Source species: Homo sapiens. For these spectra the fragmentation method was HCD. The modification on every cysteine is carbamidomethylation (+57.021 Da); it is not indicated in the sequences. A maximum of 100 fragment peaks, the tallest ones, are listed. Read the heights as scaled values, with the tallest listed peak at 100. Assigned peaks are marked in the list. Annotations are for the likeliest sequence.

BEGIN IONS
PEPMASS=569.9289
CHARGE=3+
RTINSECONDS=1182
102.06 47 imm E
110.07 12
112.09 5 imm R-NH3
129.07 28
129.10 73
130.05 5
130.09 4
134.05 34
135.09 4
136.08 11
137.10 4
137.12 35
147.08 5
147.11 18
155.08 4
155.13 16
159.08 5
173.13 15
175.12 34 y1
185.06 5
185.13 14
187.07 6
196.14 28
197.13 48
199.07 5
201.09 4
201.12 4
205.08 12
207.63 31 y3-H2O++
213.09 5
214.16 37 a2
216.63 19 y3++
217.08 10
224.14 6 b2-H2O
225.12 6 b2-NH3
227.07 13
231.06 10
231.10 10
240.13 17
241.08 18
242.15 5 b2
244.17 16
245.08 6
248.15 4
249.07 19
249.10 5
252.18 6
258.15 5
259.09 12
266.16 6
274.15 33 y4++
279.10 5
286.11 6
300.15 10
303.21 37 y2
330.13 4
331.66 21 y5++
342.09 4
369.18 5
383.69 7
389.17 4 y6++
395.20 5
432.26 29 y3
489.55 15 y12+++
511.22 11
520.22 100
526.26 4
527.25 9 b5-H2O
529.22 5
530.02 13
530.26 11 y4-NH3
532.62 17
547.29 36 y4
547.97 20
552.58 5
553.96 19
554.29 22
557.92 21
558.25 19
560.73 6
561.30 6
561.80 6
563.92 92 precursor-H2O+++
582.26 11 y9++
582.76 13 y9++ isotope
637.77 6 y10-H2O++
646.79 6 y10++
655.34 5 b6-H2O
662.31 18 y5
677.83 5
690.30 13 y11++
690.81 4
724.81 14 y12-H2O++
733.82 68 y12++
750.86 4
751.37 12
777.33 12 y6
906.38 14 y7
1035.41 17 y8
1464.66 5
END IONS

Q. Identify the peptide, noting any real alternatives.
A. QISSEKEEDDN(+0.98)EKR
Posterior probability: 0.99